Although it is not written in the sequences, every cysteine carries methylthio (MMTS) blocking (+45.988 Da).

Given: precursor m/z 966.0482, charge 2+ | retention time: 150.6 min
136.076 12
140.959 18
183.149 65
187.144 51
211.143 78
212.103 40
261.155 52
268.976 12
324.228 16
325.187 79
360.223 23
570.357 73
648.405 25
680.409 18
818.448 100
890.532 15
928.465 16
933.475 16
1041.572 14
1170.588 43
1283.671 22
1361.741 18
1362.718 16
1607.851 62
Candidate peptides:
  IPLPNIIEIDDQPIVNK, 0.99
Molecular formula: C88H147N21O27; Matched intensity: 73%; Bond coverage: 9 of 16; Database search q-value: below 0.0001; Measured neutral mass: 1930.082 Da
Annotated peaks:
183.149  a2
211.143  b2
212.103  int(PN)
261.155  y2
324.228  b3
325.187  int(LPN)
360.223  y3
570.357  y5
648.405  b6
890.532  b8
928.465  y8
1041.572  y9
1170.588  y10
1283.671  y11
1361.741  b12
1607.851  y14

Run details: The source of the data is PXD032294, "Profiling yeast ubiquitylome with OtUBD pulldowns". The sample was prepared from Saccharomyces cerevisiae. Protein cleavage by trypsin. Acquired on Q Exactive.